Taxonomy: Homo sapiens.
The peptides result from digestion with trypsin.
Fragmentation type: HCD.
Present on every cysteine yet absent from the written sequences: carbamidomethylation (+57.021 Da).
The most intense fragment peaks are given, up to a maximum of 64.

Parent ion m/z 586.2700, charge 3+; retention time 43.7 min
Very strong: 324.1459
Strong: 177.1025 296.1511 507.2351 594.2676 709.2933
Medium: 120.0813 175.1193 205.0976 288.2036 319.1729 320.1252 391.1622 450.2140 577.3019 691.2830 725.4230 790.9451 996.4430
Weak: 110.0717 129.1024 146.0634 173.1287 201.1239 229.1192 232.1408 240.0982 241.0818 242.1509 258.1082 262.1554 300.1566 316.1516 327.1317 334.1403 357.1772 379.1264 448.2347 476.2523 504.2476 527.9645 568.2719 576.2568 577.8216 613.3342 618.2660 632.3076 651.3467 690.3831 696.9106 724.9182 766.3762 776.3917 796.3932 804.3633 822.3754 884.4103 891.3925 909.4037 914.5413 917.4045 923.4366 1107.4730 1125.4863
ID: GFDALQESSLDSGMSGR [strong]
Calculated monoisotopic mass: 1755.7734 Da; Error: +8.4 ppm; Protein's organism: Homo sapiens; Precursor neutral mass: 1755.788 Da
Ion assignments: {"175.1193": "y1", "232.1408": "y2", "319.1729": "y3", "450.2140": "y4", "507.2351": "y5", "594.2676": "y6", "709.2933": "y7", "822.3754": "y8", "909.4037": "y9", "996.4430": "y10", "1125.4863": "y11", "205.0976": "b2", "320.1252": "b3", "391.1622": "b4", "504.2476": "b5", "632.3076": "b6", "576.2568": "y6-H2O", "691.2830": "y7-H2O", "804.3633": "y8-H2O", "891.3925": "y9-H2O", "1107.4730": "y11-H2O", "618.2660": "y12-H2O^2+", "917.4045": "b9-H2O", "177.1025": "a2", "476.2523": "a5", "173.1287": "internal SL-CO", "201.1239": "internal SL", "229.1192": "internal LD", "240.0982": "internal QE-H2O", "242.1509": "internal LQ", "258.1082": "internal QE", "300.1566": "internal DAL", "316.1516": "internal SLD", "334.1403": "internal FDA", "120.0813": "Imm-F"}